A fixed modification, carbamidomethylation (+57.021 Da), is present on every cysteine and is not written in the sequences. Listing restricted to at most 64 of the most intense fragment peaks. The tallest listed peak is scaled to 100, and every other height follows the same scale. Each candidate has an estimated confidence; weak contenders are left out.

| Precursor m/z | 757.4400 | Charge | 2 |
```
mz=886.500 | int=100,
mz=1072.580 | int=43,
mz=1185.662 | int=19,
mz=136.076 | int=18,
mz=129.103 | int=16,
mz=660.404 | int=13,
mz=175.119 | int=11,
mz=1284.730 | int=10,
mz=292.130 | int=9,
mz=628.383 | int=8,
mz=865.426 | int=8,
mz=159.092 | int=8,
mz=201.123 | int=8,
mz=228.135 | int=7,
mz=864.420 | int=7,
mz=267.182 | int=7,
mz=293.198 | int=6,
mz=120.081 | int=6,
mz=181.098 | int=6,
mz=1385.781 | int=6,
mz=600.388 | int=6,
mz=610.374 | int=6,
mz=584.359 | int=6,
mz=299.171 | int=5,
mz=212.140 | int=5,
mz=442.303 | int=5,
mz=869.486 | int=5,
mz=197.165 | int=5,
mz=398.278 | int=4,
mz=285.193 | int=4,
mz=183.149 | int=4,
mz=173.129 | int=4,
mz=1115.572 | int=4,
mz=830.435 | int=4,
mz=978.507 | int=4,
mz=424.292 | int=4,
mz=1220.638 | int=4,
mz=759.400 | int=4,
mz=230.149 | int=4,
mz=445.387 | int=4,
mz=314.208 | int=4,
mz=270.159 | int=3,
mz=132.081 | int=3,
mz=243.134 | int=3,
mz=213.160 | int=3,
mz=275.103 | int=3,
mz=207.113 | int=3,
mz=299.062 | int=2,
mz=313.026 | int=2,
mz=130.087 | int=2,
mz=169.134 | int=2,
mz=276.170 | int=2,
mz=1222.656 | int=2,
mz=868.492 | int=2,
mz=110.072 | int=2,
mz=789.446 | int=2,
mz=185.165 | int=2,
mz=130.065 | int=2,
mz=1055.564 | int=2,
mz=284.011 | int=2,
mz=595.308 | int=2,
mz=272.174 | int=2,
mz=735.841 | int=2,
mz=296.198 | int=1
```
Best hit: KTVLWPESISVVR 99%
Formula: C70H116N18O19 | Calculated monoisotopic mass: 1512.8664 Da | Error: -0.6 ppm | Protein: Interleukin-4 receptor subunit alpha (IL4R, P24394) | Organism: Homo sapiens | Stretches of unproven order: S8-V12
Fragment assignments: y1 +R = 175.119 | y6 = 660.404 | y7 +E = 789.446 | y8 +P = 886.500 | y9 +W = 1072.580 | y10 +L = 1185.662 | y11 +V = 1284.730 | y12 +T = 1385.781 | b2 +KT = 230.149 | b4 +VL = 442.303 | b5 +W = 628.383 | y8-H2O = 868.492 | b2-H2O = 212.140 | b4-H2O = 424.292 | b5-H2O = 610.374 | a5 = 600.388 | int TV-CO = 173.129 | int VL-CO = 185.165 | int TV = 201.123 | int VL = 213.160 | int TVL-H2O = 296.198 | int TVL = 314.208 | Imm-W = 159.092

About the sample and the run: The sample was sourced from Homo sapiens. Which fragmentation method? HCD.